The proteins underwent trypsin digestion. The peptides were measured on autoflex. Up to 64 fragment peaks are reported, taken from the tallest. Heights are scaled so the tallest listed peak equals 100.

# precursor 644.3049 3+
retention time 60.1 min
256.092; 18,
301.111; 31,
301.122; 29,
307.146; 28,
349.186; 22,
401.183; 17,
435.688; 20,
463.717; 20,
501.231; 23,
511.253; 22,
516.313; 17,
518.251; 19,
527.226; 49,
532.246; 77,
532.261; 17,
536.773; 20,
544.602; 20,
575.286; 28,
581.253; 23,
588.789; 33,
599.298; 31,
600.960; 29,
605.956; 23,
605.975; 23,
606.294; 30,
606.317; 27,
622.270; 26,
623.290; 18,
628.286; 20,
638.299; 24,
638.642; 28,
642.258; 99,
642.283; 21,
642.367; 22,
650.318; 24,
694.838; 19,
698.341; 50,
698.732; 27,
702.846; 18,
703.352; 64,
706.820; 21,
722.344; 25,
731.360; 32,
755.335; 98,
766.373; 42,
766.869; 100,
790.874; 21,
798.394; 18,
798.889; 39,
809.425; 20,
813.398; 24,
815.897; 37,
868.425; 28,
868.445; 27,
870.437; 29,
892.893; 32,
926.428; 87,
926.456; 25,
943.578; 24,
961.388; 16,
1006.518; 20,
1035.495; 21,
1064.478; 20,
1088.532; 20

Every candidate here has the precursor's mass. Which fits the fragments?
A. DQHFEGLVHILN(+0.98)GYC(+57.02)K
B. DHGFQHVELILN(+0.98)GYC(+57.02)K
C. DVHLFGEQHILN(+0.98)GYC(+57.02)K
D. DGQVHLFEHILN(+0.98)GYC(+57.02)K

Option D, DGQVHLFEHILN(+0.98)GYC(+57.02)K. Looking at matched b and y ions, we get 12 for A, 10 for B, 12 for C and 16 for D.

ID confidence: 0.99
Ion assignments:
- y2 +C(+57.02)K, 307.146
- y4 +GY, 527.226
- y5 +N(+0.98), 642.258
- y6 +L, 755.335
- y7 +I, 868.425
- y12(2+), 766.373
- y13(2+) +V, 815.897
- b3 +DGQ, 301.111
- b6 +VHL, 650.318
- b8 +FE, 926.428
- b8(2+), 463.717
- b9(2+) +H, 532.246
- b10(2+) +I, 588.789
- b12(2+) +LN(+0.98), 702.846
- b13(2+) +G, 731.360
- b15(2+) +YC(+57.02), 892.893
- b13-H2O(2+), 722.344
- parent-H2O(3+), 638.299
- parent-NH3(3+), 638.642